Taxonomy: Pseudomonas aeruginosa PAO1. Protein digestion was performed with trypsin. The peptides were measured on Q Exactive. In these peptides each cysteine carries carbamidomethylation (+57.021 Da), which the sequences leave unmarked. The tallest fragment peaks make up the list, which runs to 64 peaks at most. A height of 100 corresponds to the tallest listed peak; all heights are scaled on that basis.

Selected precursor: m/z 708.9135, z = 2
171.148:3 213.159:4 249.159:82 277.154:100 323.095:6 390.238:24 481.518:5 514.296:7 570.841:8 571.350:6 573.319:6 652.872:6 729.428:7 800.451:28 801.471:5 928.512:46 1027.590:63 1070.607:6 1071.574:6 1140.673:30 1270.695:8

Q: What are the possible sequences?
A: LYIVQARPETVK
Est. probability: 99%
Other contenders: none found

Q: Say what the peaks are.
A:
213.159	internal IV
249.159	a2
277.154	b2
390.238	b3
514.296	y9^2
570.841	y10^2
573.319	y5
729.428	y6
800.451	y7
928.512	y8
1027.590	y9
1070.607	b9
1140.673	y10
1270.695	b11

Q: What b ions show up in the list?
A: b2, b3, b9 and b11.

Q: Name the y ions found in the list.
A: y5, y6, y7, y8, y9 and y10.